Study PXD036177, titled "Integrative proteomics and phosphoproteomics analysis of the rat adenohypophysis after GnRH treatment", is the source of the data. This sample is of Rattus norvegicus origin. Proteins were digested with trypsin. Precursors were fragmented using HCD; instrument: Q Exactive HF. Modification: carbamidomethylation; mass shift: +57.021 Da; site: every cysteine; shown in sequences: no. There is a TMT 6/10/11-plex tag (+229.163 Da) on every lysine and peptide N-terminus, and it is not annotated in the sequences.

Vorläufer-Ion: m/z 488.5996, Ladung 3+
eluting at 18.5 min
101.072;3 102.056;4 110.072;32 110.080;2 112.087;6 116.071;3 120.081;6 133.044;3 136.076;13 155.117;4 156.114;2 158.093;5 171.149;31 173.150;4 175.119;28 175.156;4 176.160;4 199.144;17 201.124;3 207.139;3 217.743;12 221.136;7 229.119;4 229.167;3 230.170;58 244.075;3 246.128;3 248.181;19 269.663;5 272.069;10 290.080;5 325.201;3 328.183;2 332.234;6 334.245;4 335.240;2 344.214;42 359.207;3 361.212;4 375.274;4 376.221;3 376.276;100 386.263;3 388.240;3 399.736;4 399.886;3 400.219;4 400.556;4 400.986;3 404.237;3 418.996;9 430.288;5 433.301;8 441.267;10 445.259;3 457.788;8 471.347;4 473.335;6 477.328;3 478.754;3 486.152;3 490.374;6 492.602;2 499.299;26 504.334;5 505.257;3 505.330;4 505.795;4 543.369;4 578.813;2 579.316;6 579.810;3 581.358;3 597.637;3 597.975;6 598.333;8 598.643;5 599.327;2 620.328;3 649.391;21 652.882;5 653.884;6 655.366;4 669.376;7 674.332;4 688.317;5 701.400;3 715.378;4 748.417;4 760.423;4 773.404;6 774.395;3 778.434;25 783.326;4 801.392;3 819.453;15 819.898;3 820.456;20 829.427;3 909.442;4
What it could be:
* NPPPNTDPNLR: strong, 90%
Modified residues: only the fixed ones; Molecular formula: C60[13C]4H103N18[15N]O20; Precursor mass error: +2.6 ppm; Intensity explained: 23%; Cleavages seen: 6 of 10; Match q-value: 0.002; From protein: Far upstream element binding protein 3 (Fubp3, G3V829); Observed mass: 1462.777 Da
Assigned peaks:
| m/z | ion |
|---|---|
| 175.119 | y(1) |
| 499.299 | y(4) |
| 715.378 | y(6) |
| 829.427 | y(7) |
| 344.214 | b(1) |
| 441.267 | b(2) |
| 158.093 | y(1)-NH3 |
| 909.442 | y(8)-NH3 |
| 112.087 | R-NH3 immonium |
| 230.170 | whole tag |